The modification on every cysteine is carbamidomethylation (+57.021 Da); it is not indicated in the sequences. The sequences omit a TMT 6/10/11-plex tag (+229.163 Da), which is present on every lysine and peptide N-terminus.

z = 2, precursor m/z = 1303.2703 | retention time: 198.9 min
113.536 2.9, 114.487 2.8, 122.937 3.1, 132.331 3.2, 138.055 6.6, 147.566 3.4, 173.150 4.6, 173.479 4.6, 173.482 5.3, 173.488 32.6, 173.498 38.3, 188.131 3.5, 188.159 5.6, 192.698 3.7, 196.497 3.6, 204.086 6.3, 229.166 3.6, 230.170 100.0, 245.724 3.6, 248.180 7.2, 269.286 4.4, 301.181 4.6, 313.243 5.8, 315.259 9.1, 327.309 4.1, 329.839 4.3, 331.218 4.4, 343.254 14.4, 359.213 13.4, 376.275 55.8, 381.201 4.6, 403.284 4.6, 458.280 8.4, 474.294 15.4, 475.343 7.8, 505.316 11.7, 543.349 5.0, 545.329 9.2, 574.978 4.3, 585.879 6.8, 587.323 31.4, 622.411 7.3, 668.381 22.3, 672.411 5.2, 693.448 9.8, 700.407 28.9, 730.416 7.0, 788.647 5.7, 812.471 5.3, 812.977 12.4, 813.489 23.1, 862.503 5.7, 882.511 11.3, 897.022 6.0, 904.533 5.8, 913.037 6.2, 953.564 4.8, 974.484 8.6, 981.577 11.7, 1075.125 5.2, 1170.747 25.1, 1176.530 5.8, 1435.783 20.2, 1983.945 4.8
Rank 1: EVELLKPIEDVTIYEK
Probability: 0.99
Mods: only the fixed ones; Calculated monoisotopic mass: 2604.5235 Da; Error: +1.0 ppm; Share of listed intensity explained: 56%; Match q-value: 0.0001
Fragment assignments:
230.170 cleaved tag
331.218 a1
359.213 b1
376.275 y1
458.280 b2
505.316 y2
587.323 b3
668.381 y3
672.411 a4
700.407 b4
812.977 b10++
813.489 b5
882.511 y5
897.022 y11++
904.533 b12-NH3++
913.037 b12++
953.564 y12++
981.577 y6
1170.747 b6
1435.783 y10

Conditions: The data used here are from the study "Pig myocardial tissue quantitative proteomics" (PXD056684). Biological source: Sus scrofa domesticus. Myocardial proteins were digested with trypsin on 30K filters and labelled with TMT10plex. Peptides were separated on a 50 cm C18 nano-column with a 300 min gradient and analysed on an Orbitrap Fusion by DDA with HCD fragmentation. Experimental condition: strain: Large White; material: myocardial tissue. The digesting enzyme was trypsin. Fragmentation by HCD; spectra measured on Orbitrap Fusion.